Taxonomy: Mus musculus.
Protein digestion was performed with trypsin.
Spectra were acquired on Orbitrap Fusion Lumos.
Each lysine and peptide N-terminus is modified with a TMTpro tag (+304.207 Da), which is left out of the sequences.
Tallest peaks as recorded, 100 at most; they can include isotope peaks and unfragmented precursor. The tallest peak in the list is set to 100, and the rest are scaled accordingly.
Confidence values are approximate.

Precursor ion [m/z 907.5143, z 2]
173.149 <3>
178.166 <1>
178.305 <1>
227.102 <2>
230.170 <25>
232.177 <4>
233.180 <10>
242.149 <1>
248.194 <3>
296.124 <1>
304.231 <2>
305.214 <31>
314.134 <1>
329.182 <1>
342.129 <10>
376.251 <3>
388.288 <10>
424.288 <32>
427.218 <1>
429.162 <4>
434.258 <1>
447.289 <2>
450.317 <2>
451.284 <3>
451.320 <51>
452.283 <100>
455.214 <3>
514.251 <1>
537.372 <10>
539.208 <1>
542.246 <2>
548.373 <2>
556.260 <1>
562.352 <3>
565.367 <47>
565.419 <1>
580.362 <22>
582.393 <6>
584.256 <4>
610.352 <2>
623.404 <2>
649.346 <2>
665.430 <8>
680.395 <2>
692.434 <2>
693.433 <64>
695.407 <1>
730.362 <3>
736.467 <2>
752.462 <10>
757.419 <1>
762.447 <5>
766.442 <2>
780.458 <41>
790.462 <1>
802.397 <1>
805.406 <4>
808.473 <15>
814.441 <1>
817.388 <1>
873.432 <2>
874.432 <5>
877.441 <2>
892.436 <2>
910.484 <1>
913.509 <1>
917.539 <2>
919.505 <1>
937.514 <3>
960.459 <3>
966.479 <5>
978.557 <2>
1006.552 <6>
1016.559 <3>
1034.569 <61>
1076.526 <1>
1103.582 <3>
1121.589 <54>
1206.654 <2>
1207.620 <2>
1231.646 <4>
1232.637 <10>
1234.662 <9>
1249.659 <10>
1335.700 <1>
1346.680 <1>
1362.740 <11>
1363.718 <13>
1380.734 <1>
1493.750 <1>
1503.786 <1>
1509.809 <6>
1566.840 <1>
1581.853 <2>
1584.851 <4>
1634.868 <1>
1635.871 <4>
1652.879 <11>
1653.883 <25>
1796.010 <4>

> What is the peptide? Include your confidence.
FIQSPEDLEK
Estimated confidence: almost certain

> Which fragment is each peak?
ion	m/z
int. PE	227.102
int. IQ	242.149
int. SPE-H2O	296.124
tag ion	305.214
int. SPE	314.134
int. IQS	329.182
int. PED	342.129
a1+	424.288
int. SPED	429.162
y1+	451.320
b1+	452.283
int. PEDL	455.214
a2+	537.372
y2-H2O+	562.352
b2+	565.367
y2+	580.362
int. PEDLE	584.256
a3+	665.430
a4+	752.462
b4-H2O+	762.447
b4+	780.458
y4-H2O+	790.462
y4+	808.473
y5-H2O+	919.505
y5+	937.514
a6+	978.557
b6+	1006.552
y6-H2O+	1016.559
y6+	1034.569
b7+	1121.589
y8-H2O+	1231.646
y8-NH3+	1232.637
b8+	1234.662
y8+	1249.659
b9-NH3+	1346.680
y9+	1362.740
b9+	1363.718

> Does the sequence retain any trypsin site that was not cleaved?
No.

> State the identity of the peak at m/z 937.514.
m/z 937.514 is assigned as y5+, that is, the last 5 residues (EDLEK), charge 1+.

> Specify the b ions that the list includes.
b1, b2, b4, b6, b7, b8 and b9.